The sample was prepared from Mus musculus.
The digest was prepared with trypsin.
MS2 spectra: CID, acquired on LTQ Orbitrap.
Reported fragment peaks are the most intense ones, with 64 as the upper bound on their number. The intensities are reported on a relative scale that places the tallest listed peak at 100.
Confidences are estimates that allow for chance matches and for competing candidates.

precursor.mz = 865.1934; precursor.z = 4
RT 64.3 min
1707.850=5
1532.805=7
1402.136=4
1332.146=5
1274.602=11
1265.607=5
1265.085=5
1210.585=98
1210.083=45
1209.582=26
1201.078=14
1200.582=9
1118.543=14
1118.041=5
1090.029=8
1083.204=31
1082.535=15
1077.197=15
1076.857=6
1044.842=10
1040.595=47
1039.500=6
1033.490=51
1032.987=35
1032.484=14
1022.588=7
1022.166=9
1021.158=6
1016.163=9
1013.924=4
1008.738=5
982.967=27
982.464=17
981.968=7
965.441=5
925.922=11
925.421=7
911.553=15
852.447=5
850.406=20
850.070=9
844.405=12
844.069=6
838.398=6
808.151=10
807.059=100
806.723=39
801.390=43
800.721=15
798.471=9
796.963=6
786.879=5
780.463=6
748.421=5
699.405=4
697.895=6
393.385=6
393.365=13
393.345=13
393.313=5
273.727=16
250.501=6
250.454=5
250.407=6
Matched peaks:
807.059 y20+++ iso1
1210.585 y20++ iso2
1033.490 y16++ iso2
1040.595 b10
1210.083 y20++ iso1
806.723 y20+++
1032.987 y16++ iso1
1209.582 y20++
911.553 b9
1082.535 y28+++
1032.484 y16++
1201.078 y20-NH3++
925.922 y14++ iso1
1044.842 y27+++
1200.582 y20-H2O++
798.471 b8
1022.588 b10-H2O
981.968 y15++
925.421 y14++
1021.158 y26+++
780.463 b8-H2O
Best match: VLIASSNLLEPSGITIDYLTDTLYWC[+57.0215]DTKR
Confidence: very likely, 90%
Modifications: carbamidomethylation on C26
Formula: C155H245N37O50S
Calculated mass: 3456.7487 Da
Mass error: -1.2 ppm